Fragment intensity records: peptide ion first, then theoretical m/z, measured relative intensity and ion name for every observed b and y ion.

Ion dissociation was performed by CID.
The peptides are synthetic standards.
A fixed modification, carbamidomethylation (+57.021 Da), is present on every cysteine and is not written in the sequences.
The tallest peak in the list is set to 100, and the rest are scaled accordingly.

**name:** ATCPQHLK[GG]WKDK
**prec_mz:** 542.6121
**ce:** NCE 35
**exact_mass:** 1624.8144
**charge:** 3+
peak_mz,int,Ion
173.092,3,b2
262.140,2,y2
333.123,2,b3
390.235,1,y3
466.272,3,y6^2
525.761,5,b8^2
534.801,2,y7^2
576.314,2,y4
598.830,3,y8^2
618.801,1,b9^2
647.357,72,y9^2
682.848,1,b10^2
727.372,100,y10^2
740.362,5,b11^2
777.896,3,y11^2
818.452,1,y5
END

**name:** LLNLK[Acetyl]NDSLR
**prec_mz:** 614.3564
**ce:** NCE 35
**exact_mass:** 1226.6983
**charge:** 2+
peak_mz,int,Ion
175.119,2,y1
227.175,13,b2
288.203,10,y2
341.218,29,b3
369.729,1,b6^2
375.235,23,y3
387.709,3,y6^2
427.243,2,b7^2
444.251,5,y7^2
454.302,15,b4
470.759,3,b8^2
490.262,31,y4
501.272,100,y8^2
557.814,24,y9^2
604.305,92,y5
624.408,21,b5
738.451,10,b6
774.410,75,y6
853.478,13,b7
887.495,40,y7
940.510,4,b8
1001.537,78,y8
1053.594,7,b9
1114.621,2,y9
END

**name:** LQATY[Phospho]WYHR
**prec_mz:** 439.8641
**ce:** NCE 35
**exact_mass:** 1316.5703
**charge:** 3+
peak_mz,int,Ion
242.150,11,b2
312.178,1,y2
313.187,1,b3
452.679,2,y5^2
475.241,1,y3
538.721,100,y7^2
602.750,6,y8^2
END

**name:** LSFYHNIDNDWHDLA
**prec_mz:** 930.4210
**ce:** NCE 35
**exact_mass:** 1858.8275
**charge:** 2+
peak_mz,int,Ion
348.192,2,b3
455.225,5,y4
552.759,3,b9^2
606.768,1,y10^2
641.304,13,y5
648.314,9,b5
675.297,4,y11^2
756.331,6,y6
762.357,9,b6
771.842,18,b12^2
829.355,100,b13^2
870.374,13,y7
873.879,4,y14^2
875.441,10,b7
885.897,95,b14^2
985.401,10,y8
990.468,17,b8
1098.485,5,y9
1104.511,4,b9
1212.528,12,y10
1219.538,28,b10
1349.587,7,y11
1405.617,13,b11
END

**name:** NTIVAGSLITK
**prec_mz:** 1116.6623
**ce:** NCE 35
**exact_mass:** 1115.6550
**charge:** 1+
peak_mz,int,Ion
329.182,12,b3
361.245,7,y3
428.250,20,b4
474.329,30,y4
499.287,13,b5
556.309,13,b6
561.361,24,y5
618.382,78,y6
643.341,24,b7
689.419,100,y7
756.425,39,b8
788.488,71,y8
869.509,34,b9
901.572,22,y9
970.557,24,b10
1002.619,9,y10
END

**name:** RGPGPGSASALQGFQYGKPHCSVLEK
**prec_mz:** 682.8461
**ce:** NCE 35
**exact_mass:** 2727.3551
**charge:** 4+
peak_mz,int,Ion
276.155,1,y2
305.159,2,b7^2
340.677,2,b8^2
366.531,7,y9^3
368.204,3,b4
384.193,2,b9^2
389.239,2,y3
419.712,5,b10^2
476.254,16,b11^2
485.245,6,y8^2
522.278,5,b6
531.601,6,y13^3
540.283,8,b12^2
549.292,2,y9^2
550.608,8,y14^3
568.794,10,b13^2
575.340,2,y5
577.803,7,y10^2
593.294,5,y15^3
609.310,6,b7
619.652,4,b19^3
630.989,12,y16^3
642.328,3,b14^2
654.668,7,y17^3
659.335,13,y11^2
665.338,5,b20^3
706.357,2,b15^2
707.358,3,y19^3
723.364,11,y12^2
735.371,2,y6
736.369,3,y20^3
767.379,7,b9
780.715,1,b23^3
787.889,5,b16^2
796.898,16,y13^2
816.400,6,b17^2
818.410,2,b24^3
825.409,100,y14^2
838.417,32,b10
839.085,18,y24^3
858.092,1,y25^3
861.424,8,b25^3
872.429,2,y7
880.447,24,b18^2
889.438,48,y15^2
928.974,3,b19^2
945.980,26,y16^2
951.501,12,b11
969.482,7,y8
981.499,9,y17^2
1025.015,10,y18^2
1060.533,1,y19^2
1079.559,4,b12
1136.581,2,b13
END